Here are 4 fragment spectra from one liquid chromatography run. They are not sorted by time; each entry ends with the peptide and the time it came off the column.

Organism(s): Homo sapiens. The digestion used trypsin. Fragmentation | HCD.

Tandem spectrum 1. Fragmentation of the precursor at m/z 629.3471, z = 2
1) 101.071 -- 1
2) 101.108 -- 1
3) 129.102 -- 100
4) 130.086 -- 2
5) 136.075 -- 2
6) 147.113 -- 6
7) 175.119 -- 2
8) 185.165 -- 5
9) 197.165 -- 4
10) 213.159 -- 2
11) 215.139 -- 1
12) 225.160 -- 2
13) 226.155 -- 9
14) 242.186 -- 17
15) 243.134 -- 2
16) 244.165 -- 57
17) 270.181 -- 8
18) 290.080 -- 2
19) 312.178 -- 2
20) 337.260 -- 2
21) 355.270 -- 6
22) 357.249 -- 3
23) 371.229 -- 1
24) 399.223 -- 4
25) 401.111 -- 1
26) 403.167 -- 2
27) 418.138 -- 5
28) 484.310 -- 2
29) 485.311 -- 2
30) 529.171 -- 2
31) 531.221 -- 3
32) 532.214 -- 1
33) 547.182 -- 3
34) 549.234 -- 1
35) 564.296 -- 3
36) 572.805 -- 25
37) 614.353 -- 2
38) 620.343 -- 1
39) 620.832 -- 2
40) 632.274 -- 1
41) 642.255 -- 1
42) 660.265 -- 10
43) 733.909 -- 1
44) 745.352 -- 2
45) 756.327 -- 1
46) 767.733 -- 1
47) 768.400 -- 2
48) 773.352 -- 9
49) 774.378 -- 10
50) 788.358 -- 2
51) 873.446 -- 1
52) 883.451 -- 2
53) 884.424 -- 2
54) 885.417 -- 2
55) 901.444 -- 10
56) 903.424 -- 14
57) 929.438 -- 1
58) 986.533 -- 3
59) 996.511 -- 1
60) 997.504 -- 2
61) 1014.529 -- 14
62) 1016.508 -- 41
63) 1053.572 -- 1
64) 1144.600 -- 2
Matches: {"IKLEC[Carbamidomethyl]EQIPK": 0.99}
Ions assigned: 147.113 y1 | 244.165 y2 | 357.249 y3 | 485.311 y4 | 614.353 y5 | 774.378 y6 | 903.424 y7 | 1016.508 y8 | 1144.600 y9 | 572.805 y9^2 | 242.186 b2 | 355.270 b3 | 484.310 b4 | 901.444 b7 | 1014.529 b8 | 129.102 y1-H2O | 130.086 y1-NH3 | 226.155 y2-H2O | 885.417 y7-H2O | 564.296 y9-NH3^2 | 225.160 b2-NH3 | 337.260 b3-H2O | 884.424 b7-NH3 | 996.511 b8-H2O | 997.504 b8-NH3 | 873.446 a7 | 986.533 a8 | 620.343 parent-H2O^2 | 620.832 parent-NH3^2 | 215.139 internal LE-CO | 243.134 internal LE | 290.080 internal EC[Carbamidomethyl] | 371.229 internal KLE | 403.167 internal LEC[Carbamidomethyl] | 418.138 internal C[Carbamidomethyl]EQ | 531.221 internal C[Carbamidomethyl]EQI | 547.182 internal EC[Carbamidomethyl]EQ | 101.071 imm. Q | 101.108 imm. K
Eluted at 30.3 min

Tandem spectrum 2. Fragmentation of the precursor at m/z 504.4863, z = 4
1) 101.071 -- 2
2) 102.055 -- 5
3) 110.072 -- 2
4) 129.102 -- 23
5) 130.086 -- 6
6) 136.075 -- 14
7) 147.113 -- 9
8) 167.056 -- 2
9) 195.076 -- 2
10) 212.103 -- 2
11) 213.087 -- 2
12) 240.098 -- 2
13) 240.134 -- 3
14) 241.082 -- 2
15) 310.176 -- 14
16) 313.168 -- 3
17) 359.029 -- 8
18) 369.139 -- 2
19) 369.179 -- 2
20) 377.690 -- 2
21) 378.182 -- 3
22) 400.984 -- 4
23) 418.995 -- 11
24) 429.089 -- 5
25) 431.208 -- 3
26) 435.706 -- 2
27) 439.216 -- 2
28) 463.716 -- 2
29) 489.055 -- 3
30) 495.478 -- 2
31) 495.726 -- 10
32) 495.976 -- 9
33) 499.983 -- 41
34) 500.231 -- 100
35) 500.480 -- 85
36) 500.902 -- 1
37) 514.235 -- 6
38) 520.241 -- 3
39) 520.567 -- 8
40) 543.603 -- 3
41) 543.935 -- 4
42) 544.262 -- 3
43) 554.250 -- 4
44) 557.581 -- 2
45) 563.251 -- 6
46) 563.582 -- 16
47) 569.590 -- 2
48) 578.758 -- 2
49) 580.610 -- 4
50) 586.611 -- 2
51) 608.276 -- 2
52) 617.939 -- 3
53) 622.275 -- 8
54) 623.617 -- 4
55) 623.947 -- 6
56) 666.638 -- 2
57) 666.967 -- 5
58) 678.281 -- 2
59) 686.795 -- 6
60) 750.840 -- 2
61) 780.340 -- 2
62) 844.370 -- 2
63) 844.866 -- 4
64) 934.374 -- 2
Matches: {"QEEKKESETSREDEYK": 0.99}
Ions assigned: 147.113 y1 | 310.176 y2 | 439.216 y3 | 554.250 y4 | 463.716 y7^2 | 514.235 y8^2 | 578.758 y9^2 | 622.275 y10^2 | 686.795 y11^2 | 750.840 y12^2 | 500.902 y12^3 | 543.603 y13^3 | 586.611 y14^3 | 623.617 b15^3 | 129.102 y1-H2O | 130.086 y1-NH3 | 678.281 y11-NH3^2 | 240.098 b2-H2O | 241.082 b2-NH3 | 369.139 b3-H2O | 313.168 b5-H2O^2 | 377.690 b6-H2O^2 | 378.182 b6-NH3^2 | 780.340 b13-NH3^2 | 844.370 b14-H2O^2 | 844.866 b14-NH3^2 | 101.071 a1 | 499.983 parent-H2O^4 | 500.231 parent-NH3^4 | 102.055 imm. E | 136.075 imm. Y | 500.480 parent-NH3^4 M+1 | 543.935 y13^3 M+1 | 623.947 b15^3 M+1
Eluted at 15.1 min

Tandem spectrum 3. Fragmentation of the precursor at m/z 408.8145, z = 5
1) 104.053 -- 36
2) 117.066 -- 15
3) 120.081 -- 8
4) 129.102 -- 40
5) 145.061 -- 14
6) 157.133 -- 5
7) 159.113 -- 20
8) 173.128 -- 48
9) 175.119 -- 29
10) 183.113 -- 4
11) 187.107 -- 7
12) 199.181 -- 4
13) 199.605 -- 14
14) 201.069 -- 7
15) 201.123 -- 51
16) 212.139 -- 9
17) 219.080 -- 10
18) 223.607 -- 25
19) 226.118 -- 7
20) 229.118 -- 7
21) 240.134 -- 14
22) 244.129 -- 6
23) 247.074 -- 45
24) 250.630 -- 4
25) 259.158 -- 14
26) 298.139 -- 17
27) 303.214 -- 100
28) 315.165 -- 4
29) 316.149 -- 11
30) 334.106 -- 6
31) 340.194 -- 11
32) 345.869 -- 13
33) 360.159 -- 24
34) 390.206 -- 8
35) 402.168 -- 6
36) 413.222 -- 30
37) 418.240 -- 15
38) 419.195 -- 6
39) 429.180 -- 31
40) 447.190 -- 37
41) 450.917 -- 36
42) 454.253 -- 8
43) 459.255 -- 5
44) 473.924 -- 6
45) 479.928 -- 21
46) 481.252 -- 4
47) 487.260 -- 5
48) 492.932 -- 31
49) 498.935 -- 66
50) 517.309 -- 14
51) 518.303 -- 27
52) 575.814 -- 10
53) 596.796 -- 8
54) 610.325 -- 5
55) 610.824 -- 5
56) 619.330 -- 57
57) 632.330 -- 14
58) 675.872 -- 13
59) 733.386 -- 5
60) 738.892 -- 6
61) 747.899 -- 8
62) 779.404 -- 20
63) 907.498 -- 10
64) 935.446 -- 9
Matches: {"MDLSVGSLSDKKFDVDKR": 0.99}
Ions assigned: 175.119 y1 | 303.214 y2 | 418.240 y3 | 517.309 y4 | 259.158 y4^2 | 632.330 y5 | 779.404 y6 | 390.206 y6^2 | 907.498 y7 | 454.253 y7^2 | 518.303 y8^2 | 345.869 y8^3 | 575.814 y9^2 | 619.330 y10^2 | 413.222 y10^3 | 675.872 y11^2 | 450.917 y11^3 | 479.928 y12^3 | 747.899 y13^2 | 498.935 y13^3 | 247.074 b2 | 360.159 b3 | 447.190 b4 | 610.325 y10-H2O^2 | 738.892 y13-H2O^2 | 429.180 b4-H2O | 219.080 a2 | 419.195 a4 | 117.066 internal GS-CO | 145.061 internal GS | 159.113 internal SV-CO | 173.128 internal LS-CO | 183.113 internal LS-H2O | 187.107 internal SV | 201.123 internal LS | 229.118 internal DL | 244.129 internal DK | 298.139 internal DLS-H2O | 316.149 internal DLS | 459.255 internal SDKK | 104.053 imm. M | 120.081 imm. F | 610.824 y10-H2O^2 M+1
Eluted at 38.6 min

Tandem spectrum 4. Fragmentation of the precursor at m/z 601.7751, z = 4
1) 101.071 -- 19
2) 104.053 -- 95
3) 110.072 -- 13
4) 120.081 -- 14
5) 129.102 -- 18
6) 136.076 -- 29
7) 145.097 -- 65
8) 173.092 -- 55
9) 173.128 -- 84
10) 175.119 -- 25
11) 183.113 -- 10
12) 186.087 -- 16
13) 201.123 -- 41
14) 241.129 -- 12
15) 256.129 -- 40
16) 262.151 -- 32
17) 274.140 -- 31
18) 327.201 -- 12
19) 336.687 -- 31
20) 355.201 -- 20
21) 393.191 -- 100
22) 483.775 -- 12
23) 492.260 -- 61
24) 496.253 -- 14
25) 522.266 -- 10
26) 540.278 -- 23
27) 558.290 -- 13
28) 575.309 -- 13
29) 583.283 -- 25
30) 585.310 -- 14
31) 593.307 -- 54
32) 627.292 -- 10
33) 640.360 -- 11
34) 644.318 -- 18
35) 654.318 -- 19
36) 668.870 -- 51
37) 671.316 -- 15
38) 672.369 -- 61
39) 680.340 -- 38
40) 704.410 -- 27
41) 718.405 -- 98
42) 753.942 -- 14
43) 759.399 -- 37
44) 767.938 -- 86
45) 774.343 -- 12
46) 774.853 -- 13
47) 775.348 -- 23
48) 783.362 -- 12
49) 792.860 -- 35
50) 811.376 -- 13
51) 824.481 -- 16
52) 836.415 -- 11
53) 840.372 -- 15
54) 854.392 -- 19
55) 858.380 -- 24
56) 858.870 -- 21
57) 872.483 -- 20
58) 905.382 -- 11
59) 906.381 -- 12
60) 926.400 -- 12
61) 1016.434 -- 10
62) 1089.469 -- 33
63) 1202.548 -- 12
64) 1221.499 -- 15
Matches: {"TATVGGAMMGSTHIYDMSTVMSR": 0.99}
Ions assigned: 175.119 y1 | 262.151 y2 | 393.191 y3 | 492.260 y4 | 593.307 y5 | 680.340 y6 | 811.376 y7 | 926.400 y8 | 1089.469 y9 | 792.860 y14^2 | 858.380 y15^2 | 1016.434 y19^2 | 173.092 b2 | 274.140 b3 | 558.290 b7 | 256.129 b3-H2O | 355.201 b4-H2O | 540.278 b7-H2O | 671.316 b8-H2O | 145.097 a2 | 1202.548 parent^2 | 173.128 internal TV-CO | 183.113 internal TV-H2O | 186.087 internal GGA | 201.123 internal TV | 104.053 imm. M | 110.072 imm. H | 136.076 imm. Y
Eluted at 46.4 min